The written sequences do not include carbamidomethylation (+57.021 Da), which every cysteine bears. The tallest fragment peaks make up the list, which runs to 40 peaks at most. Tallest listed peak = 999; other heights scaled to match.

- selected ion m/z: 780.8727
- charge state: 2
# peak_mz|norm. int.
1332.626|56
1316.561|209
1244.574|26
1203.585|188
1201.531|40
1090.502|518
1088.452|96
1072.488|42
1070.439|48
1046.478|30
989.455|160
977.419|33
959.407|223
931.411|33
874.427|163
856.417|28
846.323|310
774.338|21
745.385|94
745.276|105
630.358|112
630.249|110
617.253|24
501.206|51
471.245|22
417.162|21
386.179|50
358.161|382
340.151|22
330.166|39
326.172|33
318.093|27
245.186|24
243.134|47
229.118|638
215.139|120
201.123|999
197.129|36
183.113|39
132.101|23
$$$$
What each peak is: 132.101 y1; 197.129 IT-H2O internal; 201.123 a2; 215.139 IT internal; 229.118 b2; 243.134 LE internal; 245.186 y2; 330.166 a3; 340.151 b3-H2O; 358.161 b3; 386.179 DRN internal; 471.245 b4; 501.206 DRND internal; 630.358 y5; 745.385 y6; 856.417 y7-H2O; 874.427 y7; 989.455 y8; 1072.488 y9-H2O; 1090.502 y9; 1201.531 b10; 1203.585 y10; 1316.561 b11; 1332.626 y11
Proposed sequence: DLEITDEDRNDIL (secure, 99%)
Formula: C64H105N17O28; Theoretical neutral mass: 1559.7315 Da; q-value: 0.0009; Protein: D-aspartate oxidase 2 (ddo-2, Q19564); Position in protein: 244-256; Species: Caenorhabditis elegans; Precursor neutral mass: 1559.731 Da; Stretches of unproven order: D1-L2, R9-N10

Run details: In terms of species, the sample is from Caenorhabditis elegans. Conditions of this sample: strain: syp-4::ha(ie29); gfp::cosa-1(meIs8); genotype: HA-tagged SYP-4, GFP-tagged COSA-1; material: meiotic nuclei from germline; time: young adult (48 hours after L1); medium: peptone-enriched nematode growth medium with E. coli OP50; treatment: bait: anti-HA antibody (SYP-4::HA); extract: anti-HA immunoprecipitation, in-gel digestion. Proteins were cut into peptides with chymotrypsin.